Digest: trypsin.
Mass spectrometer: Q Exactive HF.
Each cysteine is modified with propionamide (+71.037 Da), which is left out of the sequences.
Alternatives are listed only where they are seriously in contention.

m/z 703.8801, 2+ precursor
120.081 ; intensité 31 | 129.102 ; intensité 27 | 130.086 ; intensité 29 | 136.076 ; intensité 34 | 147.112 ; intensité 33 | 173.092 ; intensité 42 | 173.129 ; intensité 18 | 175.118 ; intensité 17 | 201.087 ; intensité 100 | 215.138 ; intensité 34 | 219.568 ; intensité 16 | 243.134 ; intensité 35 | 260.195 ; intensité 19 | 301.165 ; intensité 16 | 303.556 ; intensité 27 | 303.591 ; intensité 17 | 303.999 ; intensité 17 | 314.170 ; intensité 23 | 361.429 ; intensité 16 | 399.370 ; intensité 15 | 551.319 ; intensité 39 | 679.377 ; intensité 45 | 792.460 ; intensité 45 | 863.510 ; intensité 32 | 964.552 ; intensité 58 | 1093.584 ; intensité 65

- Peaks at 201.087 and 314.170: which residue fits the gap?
  A difference of 113.083 is observed; it matches leucine or isoleucine (L/I), residue mass 113.084.

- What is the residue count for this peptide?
  A total of 13 residues.

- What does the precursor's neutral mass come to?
  Applying (m/z − 1.00728) × 2 yields 1405.746 Da.

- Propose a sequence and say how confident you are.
  AEIETALQGSFIK
Conf.: 0.99
Alternatives: n/a

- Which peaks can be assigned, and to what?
  imm. F 120.081
y1-H2O 129.102
y1-NH3 130.086
y1 147.112
a2 173.092
b2 201.087
EI-CO internal 215.138
EI internal 243.134
y2 260.195
b3 314.170
y5 551.319
y6 679.377
y7 792.460
y8 863.510
y9 964.552
y10 1093.584

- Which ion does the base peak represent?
  That peak, m/z 201.087, is b2: the first 2 residues (AE), charge 1+.

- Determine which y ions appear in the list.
  y1, y2, y5, y6, y7, y8, y9 and y10.

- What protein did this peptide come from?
  NAD(+) diphosphatase (NUDT13, Q1RMI9), residues 125 to 137.

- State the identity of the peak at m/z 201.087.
  m/z 201.087 corresponds to b2, i.e. the first 2 residues (AE), charge 1+.